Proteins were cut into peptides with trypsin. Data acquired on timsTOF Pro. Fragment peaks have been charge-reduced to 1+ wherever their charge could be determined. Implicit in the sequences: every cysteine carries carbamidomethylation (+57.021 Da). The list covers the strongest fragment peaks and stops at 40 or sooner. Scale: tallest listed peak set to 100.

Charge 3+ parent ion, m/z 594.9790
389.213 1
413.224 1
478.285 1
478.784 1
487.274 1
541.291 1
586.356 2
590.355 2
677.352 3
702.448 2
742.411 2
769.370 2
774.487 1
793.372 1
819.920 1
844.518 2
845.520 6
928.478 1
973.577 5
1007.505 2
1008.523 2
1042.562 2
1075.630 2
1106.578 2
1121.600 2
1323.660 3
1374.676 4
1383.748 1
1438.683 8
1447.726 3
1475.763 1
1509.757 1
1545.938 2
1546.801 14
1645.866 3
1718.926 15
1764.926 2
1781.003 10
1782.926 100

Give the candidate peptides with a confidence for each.
HVVFGHVK(+86.04)EGM(+15.99)DVVK
Match probability: 90%
Not ruled out: none in contention

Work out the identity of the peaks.
1782.926 parent+, 1546.801 y13+, 1438.683 b12+, 1374.676 b12-CH4SO+, 1323.660 b11+, 1645.866 y14+, 677.352 b6+, 1447.726 y12+, 1106.578 y9+, 1007.505 y8+, 769.370 b13++, 793.372 y7+, 487.274 b8-NH3++